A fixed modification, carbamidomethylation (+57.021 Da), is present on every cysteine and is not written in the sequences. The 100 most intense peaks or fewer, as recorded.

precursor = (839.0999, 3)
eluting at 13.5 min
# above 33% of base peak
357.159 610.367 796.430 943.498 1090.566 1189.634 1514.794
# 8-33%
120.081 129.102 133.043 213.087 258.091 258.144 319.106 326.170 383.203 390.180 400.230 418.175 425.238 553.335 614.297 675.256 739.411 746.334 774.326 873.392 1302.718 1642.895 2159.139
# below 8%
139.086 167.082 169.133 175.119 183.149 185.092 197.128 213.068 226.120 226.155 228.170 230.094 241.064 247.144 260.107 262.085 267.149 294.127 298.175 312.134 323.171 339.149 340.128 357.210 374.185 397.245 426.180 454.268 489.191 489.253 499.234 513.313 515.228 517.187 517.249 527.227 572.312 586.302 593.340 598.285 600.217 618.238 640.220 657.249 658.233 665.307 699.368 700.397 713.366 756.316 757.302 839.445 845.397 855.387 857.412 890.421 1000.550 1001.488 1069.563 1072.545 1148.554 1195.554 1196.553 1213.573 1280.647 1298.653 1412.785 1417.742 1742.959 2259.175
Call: CPVCTGVVKPDIVFFGEPLPQR (confident)
Modified residues: only the fixed ones
Monoisotopic mass: 2514.2763 Da
Mass error: +0.6 ppm
Explained intensity: 85%
Order taken from the database: C1-P2, P20-Q21
Peak identities: 120.081 is immonium F | 133.043 is a1 | 169.133 is PV-CO internal | 175.119 is y1 | 185.092 is PD-CO internal | 197.128 is PV internal | 213.087 is PD internal | 226.120 is PQ internal | 226.155 is KP internal | 228.170 is VK internal | 230.094 is a2 | 247.144 is VF internal | 258.091 is b2 | 258.144 is TGV internal | 260.107 is VC internal | 262.085 is CT internal | 319.106 is CTG internal | 326.170 is PDI internal | 339.149 is b3-H2O | 357.159 is b3 | 357.210 is TGVV internal | 383.203 is y3-NH3 | 400.230 is y3 | 418.175 is VCTG internal | 425.238 is PDIV internal | 454.268 is KPDI internal | 489.191 is a4 | 513.313 is y4 | 515.228 is PVCTG internal | 517.187 is b4 | 593.340 is y5-NH3 | 598.285 is b11-H2O++ | 610.367 is y5 | 614.297 is PVCTGV internal | 618.238 is b5 | 657.249 is b6-H2O | 675.256 is b6 | 713.366 is b13++ | 739.411 is y6 | 746.334 is a7 | 756.316 is b7-H2O | 774.326 is b7 | 796.430 is y7 | 845.397 is a8 | 855.387 is b8-H2O | 873.392 is b8 | 943.498 is y8 | 1001.488 is b9 | 1090.566 is y9 | 1189.634 is y10 | 1195.554 is b11-H2O | 1196.553 is b11-H2O isotope | 1213.573 is b11 | 1302.718 is y11 | 1417.742 is y12 | 1514.794 is y13 | 1642.895 is y14 | 2159.139 is y19

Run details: Proteolytic enzyme: trypsin. MS/MS acquired on Orbitrap Fusion Lumos.